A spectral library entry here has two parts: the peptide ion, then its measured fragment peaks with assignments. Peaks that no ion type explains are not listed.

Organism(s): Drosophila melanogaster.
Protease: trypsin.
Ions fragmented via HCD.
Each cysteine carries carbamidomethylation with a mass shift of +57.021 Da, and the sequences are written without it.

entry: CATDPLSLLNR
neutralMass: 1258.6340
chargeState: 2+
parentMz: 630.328
mzs: [812.503, 204.081, 232.076, 1028.579, 602.365, 927.532, 333.124, 133.044, 448.152, 175.120, 430.141, 715.449, 515.333, 402.248, 795.476, 315.113, 1099.618, 289.163, 183.150, 173.093, 270.109, 406.755, 211.145, 217.083, 794.491, 288.120, 272.136, 658.290, 199.072]
intensities: [100, 43, 32, 29, 18, 15, 13, 11, 9, 8, 8, 7, 7, 7, 5, 5, 4, 4, 4, 3, 3, 3, 2, 2, 2, 2, 2, 1, 1]
label: ["y7", "a2", "b2", "y9", "y5", "y8", "b3", "a1", "b4", "y1", "b4-H2O", "y6", "y4", "y3", "y7-NH3", "b3-H2O", "y10", "y2", "internal-PL-CO", "internal-AT", "internal-ATD-H2O", "y7++", "internal-PL", "internal-TD", "y7-H2O", "internal-ATD", "y2-NH3", "b6", "internal-TD-H2O"]
Confidence: 99%

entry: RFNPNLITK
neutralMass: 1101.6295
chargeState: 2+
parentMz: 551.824
mzs: [129.103, 742.403, 248.161, 147.113, 855.488, 629.318, 130.087, 827.494, 714.407, 120.081, 230.151, 418.221, 956.534, 315.162, 371.703, 928.545, 838.462]
intensities: [100, 99, 79, 71, 69, 65, 47, 42, 33, 27, 27, 21, 18, 15, 14, 10, 8]
label: ["y1-H2O", "b6", "y2", "y1", "b7", "b5", "y1-NH3", "a7", "a6", "immonium F", "y2-H2O", "b3", "b8", "b5++", "b6++", "a8", "b7-NH3"]
Confidence: 95%